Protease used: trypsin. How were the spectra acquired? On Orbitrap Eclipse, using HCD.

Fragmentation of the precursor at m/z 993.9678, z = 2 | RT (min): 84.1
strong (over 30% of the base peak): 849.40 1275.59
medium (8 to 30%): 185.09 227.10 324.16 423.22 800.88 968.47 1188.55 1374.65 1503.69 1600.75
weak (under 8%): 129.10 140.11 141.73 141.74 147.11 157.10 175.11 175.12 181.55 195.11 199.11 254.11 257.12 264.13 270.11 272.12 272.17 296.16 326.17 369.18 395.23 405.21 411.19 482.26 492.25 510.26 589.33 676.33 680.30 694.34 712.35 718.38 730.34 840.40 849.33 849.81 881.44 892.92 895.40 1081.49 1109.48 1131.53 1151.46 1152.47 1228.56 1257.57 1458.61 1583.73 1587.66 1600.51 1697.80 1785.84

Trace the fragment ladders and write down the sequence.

Precursor: m/z 993.9678; charge: 2+; neutral mass: 1985.921 Da.

The y series is read from the C-terminus and starts from water plus a proton (19.018):
y1 175.12: +156.10 = R
y3 405.21: +230.09 = a gap consistent with E + T, or M + V
y ion 589.33: +184.12 = a gap consistent with A + L/I
y ion 718.38: +129.05 = E
y ion 881.44: +163.06 = Y
y ion 968.47: +87.03 = S
y ion 1131.53: +163.06 = Y
y ion 1188.55: +57.02 = G
y ion 1275.59: +87.04 = S
y ion 1374.65: +99.06 = V
y ion 1503.69: +129.04 = E
y ion 1600.75: +97.06 = P
y ion 1697.80: +97.05 = P
Gap between the last y ion and the whole peptide (MH+): 289.13 = an open gap

So far the sequence reads {289.13}PPEVSGYSYE{184.12}{230.09}R, with masses in place of the unread parts.

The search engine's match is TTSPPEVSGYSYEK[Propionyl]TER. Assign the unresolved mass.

289.13 = TTS (calculated 289.127)
184.12 = K[Propionyl] (calculated 184.121)
230.09 = TE (calculated 230.090)
The peptide's calculated mass is 1985.922 Da.

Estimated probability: 0.90
Ions assigned:
a(2) 175.11
y(1) 175.12
b(2)-H2O 185.09
int. PP 195.11
int. PE-CO 199.11
int. PE 227.10
b(3)-H2O 272.12
int. PPE 324.16
int. PEV 326.17
b(4)-H2O 369.18
y(3) 405.21
int. SPPE 411.19
int. PPEV 423.22
int. PPEVS 510.26
y(4) 589.33
b(7)-H2O 694.34
b(7) 712.35
y(5) 718.38
y(13)^2 800.88
y(14)-H2O^2 840.40
y(14)^2 849.40
y(6) 881.44
y(15)^2 892.92
y(7) 968.47
y(8) 1131.53
y(9) 1188.55
y(10)-H2O 1257.57
y(10) 1275.59
y(11) 1374.65
y(12) 1503.69
y(13)-NH3 1583.73
y(13) 1600.75
y(14) 1697.80